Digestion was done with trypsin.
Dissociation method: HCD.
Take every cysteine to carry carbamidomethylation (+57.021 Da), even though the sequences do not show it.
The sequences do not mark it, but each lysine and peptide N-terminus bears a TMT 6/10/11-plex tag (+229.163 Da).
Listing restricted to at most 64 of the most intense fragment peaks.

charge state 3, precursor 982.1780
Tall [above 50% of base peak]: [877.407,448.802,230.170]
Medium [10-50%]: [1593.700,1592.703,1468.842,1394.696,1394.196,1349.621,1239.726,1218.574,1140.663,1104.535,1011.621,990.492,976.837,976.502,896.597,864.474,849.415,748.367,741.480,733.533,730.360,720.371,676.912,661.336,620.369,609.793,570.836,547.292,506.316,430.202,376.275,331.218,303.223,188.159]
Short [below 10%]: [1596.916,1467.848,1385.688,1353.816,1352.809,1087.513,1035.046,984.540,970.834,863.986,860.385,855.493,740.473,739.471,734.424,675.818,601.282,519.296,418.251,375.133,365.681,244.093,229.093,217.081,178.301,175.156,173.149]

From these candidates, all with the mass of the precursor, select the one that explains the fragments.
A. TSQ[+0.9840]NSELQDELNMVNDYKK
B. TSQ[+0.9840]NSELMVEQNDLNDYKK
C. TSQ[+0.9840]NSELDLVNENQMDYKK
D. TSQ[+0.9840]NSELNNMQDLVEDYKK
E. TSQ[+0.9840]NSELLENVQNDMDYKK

D
How many b and y ions does each candidate match? 13 for A, 16 for B, 13 for C, 25 for D and 13 for E.

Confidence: probable, 90%
Close rivals: TSQN[+0.9840]SELNNMQDLVEDYKK, outside chance, 10%
Ion assignments for the first candidate:
217.081 → internal-SQ[+0.9840]
229.093 → internal-NN
230.170 → cleaved tag
244.093 → internal-Q[+0.9840]N
303.223 → a1+
331.218 → b1+
375.133 → internal-MQD
376.275 → y1+
418.251 → b2+
448.802 → y3++
506.316 → y4++
519.296 → a3+
547.292 → b3+
570.836 → y5++
620.369 → y6++
661.336 → b4+
676.912 → y7++
720.371 → a5+
730.360 → b5-H2O+
733.533 → y2+
734.424 → y8++
748.367 → b5+
849.415 → a6+
860.385 → b6-NH3+
877.407 → b6+
896.597 → y3+
976.502 → p-NH3+++
976.837 → p-NH3+++ M+1
990.492 → b7+
1011.621 → y4+
1087.513 → b8-NH3+
1104.535 → b8+
1140.663 → y5+
1218.574 → b9+
1239.726 → y6+
1349.621 → b10+
1352.809 → y7+
1353.816 → y7+ M+1
1467.848 → y8+
1468.842 → y8+ M+1
1592.703 → b12+
1593.700 → b12+ M+1